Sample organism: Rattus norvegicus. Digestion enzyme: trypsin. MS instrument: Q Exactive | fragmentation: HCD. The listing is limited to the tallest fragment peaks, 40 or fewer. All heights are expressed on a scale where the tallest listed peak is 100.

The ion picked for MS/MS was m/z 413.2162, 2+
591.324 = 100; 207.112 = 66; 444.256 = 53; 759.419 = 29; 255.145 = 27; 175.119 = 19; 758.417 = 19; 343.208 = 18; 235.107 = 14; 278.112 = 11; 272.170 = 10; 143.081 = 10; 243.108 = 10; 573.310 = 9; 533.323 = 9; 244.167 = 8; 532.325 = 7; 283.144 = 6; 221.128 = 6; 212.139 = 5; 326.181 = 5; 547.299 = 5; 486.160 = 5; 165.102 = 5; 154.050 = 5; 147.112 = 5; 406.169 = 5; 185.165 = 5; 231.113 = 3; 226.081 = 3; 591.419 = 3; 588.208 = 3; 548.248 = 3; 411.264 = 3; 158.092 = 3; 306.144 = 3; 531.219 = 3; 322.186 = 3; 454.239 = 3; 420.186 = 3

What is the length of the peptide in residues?
It contains 7 residues.

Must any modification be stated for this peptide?
None to report.

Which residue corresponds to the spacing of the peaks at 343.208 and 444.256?
Spacing 101.048 -> threonine (T), residue mass 101.048.

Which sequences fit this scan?
AYFTAPR 99%

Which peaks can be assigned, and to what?
y1 (175.119), y2 (272.170), y3 (343.208), y4 (444.256), y5 (591.324), b2 (235.107), y1-NH3 (158.092), y2-NH3 (255.145), y3-NH3 (326.181), y5-H2O (573.310), a2 (207.112)

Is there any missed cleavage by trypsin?
The peptide contains none.

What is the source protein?
General transcription factor 3C polypeptide 2 (Gtf3c2, A0A8I6A405), residues 741 to 747.

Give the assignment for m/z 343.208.
m/z 343.208 represents y3, namely the last 3 residues (APR), charge 1+.

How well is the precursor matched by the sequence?
That is an error of -0.3 ppm, since the calculated m/z is 413.2163.